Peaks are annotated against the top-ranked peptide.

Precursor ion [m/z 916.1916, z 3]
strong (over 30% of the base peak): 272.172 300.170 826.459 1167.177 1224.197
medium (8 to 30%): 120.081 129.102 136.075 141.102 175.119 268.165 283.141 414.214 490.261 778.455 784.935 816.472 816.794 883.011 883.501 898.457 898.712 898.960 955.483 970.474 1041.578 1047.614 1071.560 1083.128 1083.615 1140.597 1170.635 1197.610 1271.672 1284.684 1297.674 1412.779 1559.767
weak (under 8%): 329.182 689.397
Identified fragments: 175.12: y1; 490.26: y4; 1170.64: y10; 1284.68: y11; 1412.78: y12; 1047.61: y18++; 1083.13: y19++; 1167.18: y21++; 778.46: y21+++; 1224.20: y22++; 816.47: y22+++; 300.17: b2; 414.21: b3; 272.17: a2; 283.14: int. NPA
Candidate: LWNPAALDVLLKKNEPLLLDVTDR
ID confidence: 0.90
Lower-ranked matches: -
Mods: none; Precursor error: +3.7 ppm; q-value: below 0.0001; From protein: Zinc metalloprotease (Amuc_1558, B2ULJ2); Protein positions: 264-287; Order taken from the database: L1-W2, P4-A5, L7-K12, E15-D20, V21-D23

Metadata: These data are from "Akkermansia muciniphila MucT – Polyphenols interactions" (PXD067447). The sample is from Akkermansia muciniphila ATCC BAA-835. Recorded for this sample: strain: MucT (ATCC BAA-835); material: cells; medium: basal medium; treatment: vehicle control; time: 12 h. enzyme=trypsin. The fragmentation method was HCD, and the measurements were made on Orbitrap Exploris 480.